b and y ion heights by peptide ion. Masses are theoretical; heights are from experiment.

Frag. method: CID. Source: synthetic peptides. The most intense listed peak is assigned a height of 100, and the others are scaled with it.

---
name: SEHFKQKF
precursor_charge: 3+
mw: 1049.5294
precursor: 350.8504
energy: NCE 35
data:
- [166.086, 16, "y(1)"]
- [217.082, 19, "b(2)"]
- [251.108, 1, "b(4)(2+)"]
- [275.671, 13, "y(4)(2+)"]
- [294.181, 4, "y(2)"]
- [315.156, 15, "b(5)(2+)"]
- [354.141, 3, "b(3)"]
- [379.185, 3, "b(6)(2+)"]
- [417.735, 100, "y(6)(2+)"]
- [422.240, 10, "y(3)"]
- [443.233, 45, "b(7)(2+)"]
- [482.256, 36, "y(7)(2+)"]
- [501.209, 4, "b(4)"]
- [550.335, 4, "y(4)"]
- [629.304, 3, "b(5)"]
- [697.403, 3, "y(5)"]

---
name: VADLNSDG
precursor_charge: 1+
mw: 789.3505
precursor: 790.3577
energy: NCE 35
data:
- [286.140, 11, "b(3)"]
- [392.141, 19, "y(4)"]
- [399.224, 14, "b(4)"]
- [505.225, 10, "y(5)"]
- [513.267, 37, "b(5)"]
- [600.299, 29, "b(6)"]
- [620.252, 16, "y(6)"]
- [691.289, 5, "y(7)"]
- [715.326, 100, "b(7)"]

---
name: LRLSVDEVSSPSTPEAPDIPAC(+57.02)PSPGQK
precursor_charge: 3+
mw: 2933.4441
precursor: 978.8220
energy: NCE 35
data:
- [429.246, 6, "y(4)"]
- [471.229, 8, "y(9)(2+)"]
- [527.771, 2, "y(10)(2+)"]
- [569.377, 3, "b(5)"]
- [613.330, 15, "y(6)"]
- [633.811, 23, "y(12)(2+)"]
- [635.836, 2, "b(12)(2+)"]
- [669.330, 6, "y(13)(2+)"]
- [684.404, 3, "b(6)"]
- [686.359, 3, "b(13)(2+)"]
- [733.851, 1, "y(14)(2+)"]
- [773.361, 9, "y(7)"]
- [782.377, 34, "y(15)(2+)"]
- [799.407, 4, "b(15)(2+)"]
- [813.446, 4, "b(7)"]
- [832.901, 3, "y(16)(2+)"]
- [834.926, 32, "b(16)(2+)"]
- [844.398, 3, "y(8)"]
- [883.452, 2, "b(17)(2+)"]
- [912.515, 13, "b(8)"]
- [924.943, 33, "y(18)(2+)"]
- [941.451, 100, "y(9)"]
- [968.459, 5, "y(19)(2+)"]
- [997.507, 18, "b(19)(2+)"]
- [999.547, 6, "b(9)"]
- [1011.975, 6, "y(20)(2+)"]
- [1054.535, 7, "y(10)"]
- [1061.510, 2, "y(21)(2+)"]
- [1081.552, 6, "b(21)(2+)"]
- [1086.579, 29, "b(10)"]
- [1161.568, 14, "b(22)(2+)"]
- [1169.562, 2, "y(11)"]
- [1183.632, 1, "b(11)"]
- [1210.094, 1, "b(23)(2+)"]
- [1253.610, 4, "b(24)(2+)"]
- [1266.615, 53, "y(12)"]
- [1270.664, 3, "b(12)"]
- [1337.652, 5, "y(13)"]
- [1371.711, 24, "b(13)"]
- [1394.677, 1, "b(27)(2+)"]
- [1563.747, 14, "y(15)"]
- [1597.807, 3, "b(15)"]
- [1668.844, 12, "b(16)"]
- [1994.008, 5, "b(19)"]